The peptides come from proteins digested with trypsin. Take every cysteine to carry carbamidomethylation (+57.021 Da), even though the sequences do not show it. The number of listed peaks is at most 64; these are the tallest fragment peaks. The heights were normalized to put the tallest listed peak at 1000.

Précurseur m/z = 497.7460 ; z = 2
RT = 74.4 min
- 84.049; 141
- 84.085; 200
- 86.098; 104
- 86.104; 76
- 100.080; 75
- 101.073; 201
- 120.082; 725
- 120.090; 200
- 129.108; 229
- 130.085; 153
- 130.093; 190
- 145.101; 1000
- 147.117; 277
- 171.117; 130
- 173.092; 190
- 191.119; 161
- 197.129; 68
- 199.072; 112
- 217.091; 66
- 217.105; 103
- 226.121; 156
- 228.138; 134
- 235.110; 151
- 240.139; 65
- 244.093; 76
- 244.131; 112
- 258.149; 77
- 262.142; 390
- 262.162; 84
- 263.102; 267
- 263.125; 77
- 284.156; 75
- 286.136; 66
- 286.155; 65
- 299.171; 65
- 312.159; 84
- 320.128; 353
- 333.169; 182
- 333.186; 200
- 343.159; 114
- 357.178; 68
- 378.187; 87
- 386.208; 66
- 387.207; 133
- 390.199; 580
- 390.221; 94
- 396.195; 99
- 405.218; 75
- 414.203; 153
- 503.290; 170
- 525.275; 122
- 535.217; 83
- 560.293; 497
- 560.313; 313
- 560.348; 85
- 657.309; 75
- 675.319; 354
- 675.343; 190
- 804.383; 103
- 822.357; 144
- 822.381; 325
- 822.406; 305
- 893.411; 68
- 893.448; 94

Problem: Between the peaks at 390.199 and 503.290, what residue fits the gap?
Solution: The peaks are 113.091 apart, matching leucine or isoleucine (L/I) with residue mass 113.084.

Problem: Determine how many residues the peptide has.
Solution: The peptide is 10 residues long.

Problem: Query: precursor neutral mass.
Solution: 993.477 Da, which is the difference m/z − 1.00728 multiplied by 2.

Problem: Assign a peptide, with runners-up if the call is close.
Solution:
- TAFDGLGADK (prob. 99%)

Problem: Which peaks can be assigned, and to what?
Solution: 262.14 -> y2; 333.19 -> y3; 390.20 -> y4; 503.29 -> y5; 560.31 -> y6; 675.32 -> y7; 822.41 -> y8; 893.45 -> y9; 173.09 -> b2; 130.09 -> y1-17; 244.13 -> y2-18; 657.31 -> y7-18; 804.38 -> y8-18; 145.10 -> a2; 228.14 -> internal GLG; 244.09 -> internal GAD; 320.13 -> internal FDG; 357.18 -> internal LGAD; 86.10 -> imm L/I; 120.08 -> imm F

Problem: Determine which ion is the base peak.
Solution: m/z 145.101 is due to a2, that is, the first 2 residues (TA), charge 1+, minus CO.

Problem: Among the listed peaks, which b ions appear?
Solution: b2.

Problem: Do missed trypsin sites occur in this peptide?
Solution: None.